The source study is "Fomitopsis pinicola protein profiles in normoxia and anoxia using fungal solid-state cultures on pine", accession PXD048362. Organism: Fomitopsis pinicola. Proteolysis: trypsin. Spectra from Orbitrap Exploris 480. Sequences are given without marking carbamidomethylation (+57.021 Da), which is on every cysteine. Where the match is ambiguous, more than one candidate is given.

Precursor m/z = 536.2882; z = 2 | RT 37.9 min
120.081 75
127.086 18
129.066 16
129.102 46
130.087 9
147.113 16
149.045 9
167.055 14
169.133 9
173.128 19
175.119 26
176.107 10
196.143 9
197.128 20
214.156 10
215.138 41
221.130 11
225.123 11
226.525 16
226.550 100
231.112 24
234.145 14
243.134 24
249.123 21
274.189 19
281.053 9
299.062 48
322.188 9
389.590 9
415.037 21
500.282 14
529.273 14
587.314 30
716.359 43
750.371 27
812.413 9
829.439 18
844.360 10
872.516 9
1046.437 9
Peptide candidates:
#1 ELIESPEVR: 99%
Monoisotopic mass: 1070.5608 Da
Backbone bonds with an ion: 6 of 8
Peaks accounted for:
- y6, 716.359
- a2, 215.138
- y5, 587.314
- y1, 175.119
- b2, 243.134
- y2, 274.189
- y7, 829.439
- y4, 500.282
- b2-H2O, 225.123
- y7-NH3, 812.413